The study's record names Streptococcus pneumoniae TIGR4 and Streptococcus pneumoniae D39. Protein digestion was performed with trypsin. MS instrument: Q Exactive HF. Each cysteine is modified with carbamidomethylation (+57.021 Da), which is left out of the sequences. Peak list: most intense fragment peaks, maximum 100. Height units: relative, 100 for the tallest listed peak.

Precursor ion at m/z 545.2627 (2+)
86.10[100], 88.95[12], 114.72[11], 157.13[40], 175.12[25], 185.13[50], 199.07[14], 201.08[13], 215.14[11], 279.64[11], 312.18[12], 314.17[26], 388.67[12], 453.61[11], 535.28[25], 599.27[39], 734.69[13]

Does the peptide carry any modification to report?
Yes, it carries oxidation on M6 and oxidation on M7.

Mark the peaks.
Imm-L/I at 86.10, a2 at 157.13, y1 at 175.12, b2 at 185.13, y2 at 312.18, b3 at 314.17, y5-CH4SO at 599.27

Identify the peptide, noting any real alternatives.
IAEIGM[Oxidation]M[Oxidation]HR
Assignment confidence: confident

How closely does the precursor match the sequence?
By calculation the m/z is 545.2626, which means an error of +0.1 ppm.

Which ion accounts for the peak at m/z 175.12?
At m/z 175.12: y1, corresponding to the last residue (R), charge 1+.

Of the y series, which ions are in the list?
y1 and y2.

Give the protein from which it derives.
Threonine--tRNA ligase (thrS, Q04JD7, Streptococcus pneumoniae), residues 357 to 365.